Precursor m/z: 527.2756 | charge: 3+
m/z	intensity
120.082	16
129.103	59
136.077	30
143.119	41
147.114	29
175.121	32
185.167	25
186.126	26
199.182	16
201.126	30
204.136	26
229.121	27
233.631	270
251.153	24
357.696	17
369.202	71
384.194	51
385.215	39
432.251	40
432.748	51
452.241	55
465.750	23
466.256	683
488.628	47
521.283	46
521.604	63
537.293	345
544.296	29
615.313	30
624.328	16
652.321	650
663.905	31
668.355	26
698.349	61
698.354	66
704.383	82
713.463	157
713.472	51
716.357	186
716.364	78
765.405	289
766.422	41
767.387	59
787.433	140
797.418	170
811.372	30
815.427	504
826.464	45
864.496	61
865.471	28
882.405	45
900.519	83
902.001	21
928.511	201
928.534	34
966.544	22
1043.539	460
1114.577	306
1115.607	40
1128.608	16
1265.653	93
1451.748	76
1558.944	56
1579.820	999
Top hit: KWHYTVIDAPGHR
Est. probability: 99%
Modifications: none | Elemental formula: C73H106N22O18 | Calculated monoisotopic mass: 1578.8055 Da | Mass error: -0.4 ppm | Share of listed intensity explained: 78% | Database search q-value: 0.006 | Source protein: Elongation factor 1 alpha-like protein (C1K9U9) | Protein positions: 75-87 | Measured neutral mass: 1578.805 Da | Cleavage: one end was not made by the enzyme
Peak assignments:
* 136.077 = imm Y
* 175.121 = y1
* 201.126 = int(TV)
* 229.121 = int(ID)
* 233.631 = y4^2
* 369.202 = y3
* 452.241 = b3
* 466.256 = y4
* 521.604 = parent-NH3^3
* 537.293 = y5
* 615.313 = b4
* 624.328 = y11-H2O^2
* 652.321 = y6
* 698.349 = b5-H2O
* 716.357 = b5
* 765.405 = y7
* 787.433 = a6
* 797.418 = b6-H2O
* 815.427 = b6
* 900.519 = a7
* 928.511 = b7
* 1043.539 = b8
* 1114.577 = b9
* 1265.653 = y11
* 1579.820 = parent

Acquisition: Sample: Diplonema papillatum. Sample conditions: strain: ATCC 50162; material: cells; medium: ocean salt medium with 1% horse serum and 0.04% yeast extract; time: late exponential phase. Protease: trypsin. Measured on LTQ Orbitrap Elite. Multiply charged fragments may be listed at their singly charged m/z, since the data were charge-deconvoluted.